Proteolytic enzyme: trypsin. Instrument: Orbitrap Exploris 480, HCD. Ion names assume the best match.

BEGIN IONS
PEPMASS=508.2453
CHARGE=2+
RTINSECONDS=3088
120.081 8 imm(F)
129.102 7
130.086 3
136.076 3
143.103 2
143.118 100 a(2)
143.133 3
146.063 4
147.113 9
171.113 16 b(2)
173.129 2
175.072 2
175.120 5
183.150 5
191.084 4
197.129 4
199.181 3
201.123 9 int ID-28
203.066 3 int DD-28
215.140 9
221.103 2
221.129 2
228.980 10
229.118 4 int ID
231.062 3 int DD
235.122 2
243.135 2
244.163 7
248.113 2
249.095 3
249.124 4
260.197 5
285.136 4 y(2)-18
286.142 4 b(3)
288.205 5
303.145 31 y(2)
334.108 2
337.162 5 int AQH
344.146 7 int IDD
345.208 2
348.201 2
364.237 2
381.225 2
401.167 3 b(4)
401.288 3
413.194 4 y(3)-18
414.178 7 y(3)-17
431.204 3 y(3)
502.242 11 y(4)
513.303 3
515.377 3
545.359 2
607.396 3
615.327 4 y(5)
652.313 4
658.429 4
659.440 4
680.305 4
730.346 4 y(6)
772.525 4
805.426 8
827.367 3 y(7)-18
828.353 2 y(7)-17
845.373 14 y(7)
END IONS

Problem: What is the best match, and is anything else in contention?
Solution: GIDDIAQHF (high, 99%)

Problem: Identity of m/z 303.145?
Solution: m/z 303.145: y(2), the last 2 residues (HF), charge 1+.

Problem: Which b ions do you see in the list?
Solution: b2, b3 and b4.

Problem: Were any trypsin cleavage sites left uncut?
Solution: None were missed.